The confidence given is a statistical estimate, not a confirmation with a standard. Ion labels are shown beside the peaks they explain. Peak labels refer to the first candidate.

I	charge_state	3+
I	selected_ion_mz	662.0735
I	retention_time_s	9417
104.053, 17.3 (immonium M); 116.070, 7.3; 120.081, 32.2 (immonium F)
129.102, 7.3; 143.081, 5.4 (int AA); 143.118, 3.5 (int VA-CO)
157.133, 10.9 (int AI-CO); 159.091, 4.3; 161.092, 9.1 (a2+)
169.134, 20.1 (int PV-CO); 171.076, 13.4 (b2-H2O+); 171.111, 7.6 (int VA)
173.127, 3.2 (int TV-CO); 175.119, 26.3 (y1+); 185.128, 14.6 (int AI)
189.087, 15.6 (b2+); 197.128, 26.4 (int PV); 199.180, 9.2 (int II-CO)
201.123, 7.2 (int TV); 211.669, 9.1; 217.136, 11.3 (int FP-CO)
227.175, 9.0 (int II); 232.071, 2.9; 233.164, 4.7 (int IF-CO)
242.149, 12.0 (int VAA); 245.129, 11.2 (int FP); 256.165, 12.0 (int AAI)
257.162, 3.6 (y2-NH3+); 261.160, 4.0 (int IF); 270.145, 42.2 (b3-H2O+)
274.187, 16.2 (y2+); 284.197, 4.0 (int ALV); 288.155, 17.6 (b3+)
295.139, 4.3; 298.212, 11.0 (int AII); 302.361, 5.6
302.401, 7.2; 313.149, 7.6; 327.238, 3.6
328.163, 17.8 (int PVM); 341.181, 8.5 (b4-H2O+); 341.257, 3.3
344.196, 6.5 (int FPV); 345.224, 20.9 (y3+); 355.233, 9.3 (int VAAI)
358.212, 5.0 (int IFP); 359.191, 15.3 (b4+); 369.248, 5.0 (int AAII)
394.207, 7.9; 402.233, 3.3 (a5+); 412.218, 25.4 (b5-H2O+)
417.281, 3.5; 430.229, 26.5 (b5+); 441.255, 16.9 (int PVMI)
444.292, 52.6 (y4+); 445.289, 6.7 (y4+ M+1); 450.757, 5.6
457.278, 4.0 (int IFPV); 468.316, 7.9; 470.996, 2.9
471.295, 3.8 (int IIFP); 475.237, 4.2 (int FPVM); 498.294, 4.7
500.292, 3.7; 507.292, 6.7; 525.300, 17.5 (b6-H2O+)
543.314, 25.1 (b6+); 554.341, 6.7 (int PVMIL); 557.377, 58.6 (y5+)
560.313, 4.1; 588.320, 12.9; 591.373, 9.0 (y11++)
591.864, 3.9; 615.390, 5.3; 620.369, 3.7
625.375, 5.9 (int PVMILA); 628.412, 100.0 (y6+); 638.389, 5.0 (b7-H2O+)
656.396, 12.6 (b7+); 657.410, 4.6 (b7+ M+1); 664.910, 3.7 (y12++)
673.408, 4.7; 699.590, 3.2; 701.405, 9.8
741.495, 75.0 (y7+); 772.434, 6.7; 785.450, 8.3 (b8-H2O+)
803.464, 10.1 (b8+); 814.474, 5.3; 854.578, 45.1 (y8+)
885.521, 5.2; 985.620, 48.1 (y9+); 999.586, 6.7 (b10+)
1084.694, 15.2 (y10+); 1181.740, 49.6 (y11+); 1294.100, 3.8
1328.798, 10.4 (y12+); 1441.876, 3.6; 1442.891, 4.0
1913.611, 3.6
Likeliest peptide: STVAAIIFPVMILALVAVR, probability 99%
Error: +1.6 ppm
Neutral mass: 1983.199 Da

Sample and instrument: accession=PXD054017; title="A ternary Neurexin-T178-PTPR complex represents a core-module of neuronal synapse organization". Species in the dataset: Mus musculus and Rattus norvegicus. Sample conditions: material: brain membrane fraction; treatment: none (input membranes); method: Q Exactive HF-X, HCD top25. The proteins were cleaved with trypsin. Fragmentation by HCD.